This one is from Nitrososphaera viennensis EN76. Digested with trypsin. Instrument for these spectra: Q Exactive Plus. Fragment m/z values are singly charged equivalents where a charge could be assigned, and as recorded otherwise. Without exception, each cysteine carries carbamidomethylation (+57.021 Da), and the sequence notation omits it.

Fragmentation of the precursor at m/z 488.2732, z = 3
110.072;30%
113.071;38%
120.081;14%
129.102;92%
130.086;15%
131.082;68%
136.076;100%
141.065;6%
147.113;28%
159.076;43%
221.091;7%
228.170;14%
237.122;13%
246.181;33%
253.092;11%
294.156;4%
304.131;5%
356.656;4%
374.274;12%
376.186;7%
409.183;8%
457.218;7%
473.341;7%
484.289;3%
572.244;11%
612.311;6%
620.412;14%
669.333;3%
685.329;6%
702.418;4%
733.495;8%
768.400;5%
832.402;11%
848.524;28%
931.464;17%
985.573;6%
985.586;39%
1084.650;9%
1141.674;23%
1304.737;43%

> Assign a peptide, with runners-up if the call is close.
GTYGVHDIFVKVK, 99%

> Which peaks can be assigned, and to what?
147.113 y1, 246.181 y2, 374.274 y3, 473.341 y4, 620.412 y5, 733.495 y6, 848.524 y7, 985.586 y8, 1084.650 y9, 1141.674 y10, 1304.737 y11, 159.076 b2, 129.102 y1-H2O, 130.086 y1-NH3, 228.170 y2-H2O, 484.289 y8-H2O++, 141.065 b2-H2O, 304.131 b3-H2O, 356.656 b7-H2O++, 131.082 a2, 221.091 internal YG, 253.092 internal HD, 294.156 internal GVH, 376.186 internal DIF, 409.183 internal GVHD, 457.218 internal YGVH, 110.072 Imm-H, 120.081 Imm-F, 136.076 Imm-Y

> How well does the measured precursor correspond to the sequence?
With a calculated m/z of 488.2733, the error comes to -0.2 ppm.

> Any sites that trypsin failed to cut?
Count: 1. Location: after K11.

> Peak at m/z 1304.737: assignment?
m/z 1304.737 corresponds to y11, i.e. the last 11 residues (YGVHDIFVKVK), charge 1+.